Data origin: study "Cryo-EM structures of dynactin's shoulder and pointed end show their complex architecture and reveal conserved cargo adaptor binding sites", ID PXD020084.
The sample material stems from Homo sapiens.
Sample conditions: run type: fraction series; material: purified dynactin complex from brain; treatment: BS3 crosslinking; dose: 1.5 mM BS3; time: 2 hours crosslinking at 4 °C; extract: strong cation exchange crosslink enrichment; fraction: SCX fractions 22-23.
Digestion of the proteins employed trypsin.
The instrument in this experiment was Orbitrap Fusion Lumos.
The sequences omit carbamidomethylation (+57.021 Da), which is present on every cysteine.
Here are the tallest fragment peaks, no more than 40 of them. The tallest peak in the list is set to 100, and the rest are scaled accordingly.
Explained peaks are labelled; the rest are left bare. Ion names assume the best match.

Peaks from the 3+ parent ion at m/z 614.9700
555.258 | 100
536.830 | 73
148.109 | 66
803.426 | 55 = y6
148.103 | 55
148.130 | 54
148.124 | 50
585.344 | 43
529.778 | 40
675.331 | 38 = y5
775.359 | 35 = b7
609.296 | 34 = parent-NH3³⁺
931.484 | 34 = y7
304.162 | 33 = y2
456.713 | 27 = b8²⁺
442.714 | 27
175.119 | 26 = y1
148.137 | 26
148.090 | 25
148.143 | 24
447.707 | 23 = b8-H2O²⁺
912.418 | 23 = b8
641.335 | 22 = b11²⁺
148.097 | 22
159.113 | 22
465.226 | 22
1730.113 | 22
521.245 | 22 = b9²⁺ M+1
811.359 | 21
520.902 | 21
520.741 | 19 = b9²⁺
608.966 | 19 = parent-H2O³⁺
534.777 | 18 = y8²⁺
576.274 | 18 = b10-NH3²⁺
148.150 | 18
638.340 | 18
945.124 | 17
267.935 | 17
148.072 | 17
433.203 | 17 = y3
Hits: {"SRDEVTSHQKLEEER": 0.99}
Formula: C74H123N25O30; Error: +0.8 ppm; Share of listed intensity explained: 37%; Cleavages seen: 8 of 14; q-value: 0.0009; From protein: CAP-Gly domain-containing linker protein 1 (CLIP1, P30622); Protein positions: 1189-1203; Taxon: Homo sapiens; Order not fixed by the main ion series: S1-S7